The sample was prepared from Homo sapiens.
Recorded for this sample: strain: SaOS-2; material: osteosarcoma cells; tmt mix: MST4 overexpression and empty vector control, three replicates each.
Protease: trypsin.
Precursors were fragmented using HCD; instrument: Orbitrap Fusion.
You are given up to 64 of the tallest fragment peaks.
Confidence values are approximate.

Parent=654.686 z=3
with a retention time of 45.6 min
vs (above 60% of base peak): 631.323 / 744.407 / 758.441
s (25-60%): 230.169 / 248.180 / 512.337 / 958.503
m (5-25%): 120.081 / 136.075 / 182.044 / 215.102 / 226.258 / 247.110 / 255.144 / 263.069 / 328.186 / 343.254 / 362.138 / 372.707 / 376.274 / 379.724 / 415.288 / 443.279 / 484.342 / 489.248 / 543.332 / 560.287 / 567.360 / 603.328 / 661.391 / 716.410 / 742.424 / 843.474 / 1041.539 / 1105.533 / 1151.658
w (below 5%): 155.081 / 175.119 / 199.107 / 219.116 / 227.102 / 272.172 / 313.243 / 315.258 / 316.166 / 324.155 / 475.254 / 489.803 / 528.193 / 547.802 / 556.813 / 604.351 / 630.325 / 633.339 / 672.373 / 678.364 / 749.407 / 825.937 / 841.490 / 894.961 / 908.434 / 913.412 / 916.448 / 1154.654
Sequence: [+229.1629]-SGDAAIVDM[+15.9949]VPGK[+229.1629]PM
ID confidence: 99%
Elemental formula: C79[13C]8H146N18[15N]2O26S2
Share of listed intensity explained: 67%
Bonds covered: 10 of 14
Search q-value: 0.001
Measured neutral mass: 1961.036 Da
Specificity: one end was not made by the enzyme
Order taken from the database: S1-D3, G12-K13, P14-M15
Fragment assignments: int PG = 155.08, int VD = 215.10, cleaved tag = 230.17, y2 = 247.11, int DM[+15.9949] = 263.07, int IVD = 328.19, int VDM[+15.9949] = 362.14, y5^2+ = 379.72, int GK[+229.1629] = 415.29, b3 = 489.25, int PGK[+229.1629] = 512.34, b4 = 560.29, a5 = 603.33, b5 = 631.32, y4 = 661.39, a6 = 716.41, b6 = 744.41, y5 = 758.44, b7 = 843.47, b8 = 958.50, b9-CH4SO = 1041.54, b9 = 1105.53